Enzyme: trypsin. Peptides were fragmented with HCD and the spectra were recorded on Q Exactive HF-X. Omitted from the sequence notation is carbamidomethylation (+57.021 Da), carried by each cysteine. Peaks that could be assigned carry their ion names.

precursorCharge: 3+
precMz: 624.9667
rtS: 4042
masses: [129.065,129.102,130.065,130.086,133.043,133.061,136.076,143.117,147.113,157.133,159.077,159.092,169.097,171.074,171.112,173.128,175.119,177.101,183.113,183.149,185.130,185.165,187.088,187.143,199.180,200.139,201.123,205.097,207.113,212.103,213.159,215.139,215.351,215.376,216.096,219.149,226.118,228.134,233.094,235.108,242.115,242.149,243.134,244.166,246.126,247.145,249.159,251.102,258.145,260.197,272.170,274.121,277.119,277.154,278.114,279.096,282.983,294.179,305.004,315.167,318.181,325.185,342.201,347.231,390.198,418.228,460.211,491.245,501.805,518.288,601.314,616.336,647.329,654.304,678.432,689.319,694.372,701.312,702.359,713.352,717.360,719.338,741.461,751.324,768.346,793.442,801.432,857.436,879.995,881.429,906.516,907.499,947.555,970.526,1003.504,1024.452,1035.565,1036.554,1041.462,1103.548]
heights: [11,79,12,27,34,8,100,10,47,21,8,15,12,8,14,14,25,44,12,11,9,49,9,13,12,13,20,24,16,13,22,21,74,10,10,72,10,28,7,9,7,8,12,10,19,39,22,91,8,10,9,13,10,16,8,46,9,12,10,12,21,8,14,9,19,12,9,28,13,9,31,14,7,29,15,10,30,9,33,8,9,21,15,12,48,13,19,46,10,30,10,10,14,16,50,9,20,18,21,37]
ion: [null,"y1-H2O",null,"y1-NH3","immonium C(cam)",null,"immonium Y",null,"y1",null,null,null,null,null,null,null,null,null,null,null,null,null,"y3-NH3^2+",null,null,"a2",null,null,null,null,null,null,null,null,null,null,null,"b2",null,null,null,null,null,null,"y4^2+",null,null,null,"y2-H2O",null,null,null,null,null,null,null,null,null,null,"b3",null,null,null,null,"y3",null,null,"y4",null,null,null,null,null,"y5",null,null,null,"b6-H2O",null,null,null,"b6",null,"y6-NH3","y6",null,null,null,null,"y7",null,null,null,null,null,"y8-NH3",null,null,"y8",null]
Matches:
#1 LNSFEQLCINYTNEK	99%
Formula: C81H125N21O28S | Calculated monoisotopic mass: 1871.8724 Da | Precursor error: +3.2 ppm | Share of listed intensity explained: 29% | Backbone bonds with an ion: 10 of 14 | Residues whose order the peaks leave open: L1-N2, F4-Q6, N13-E14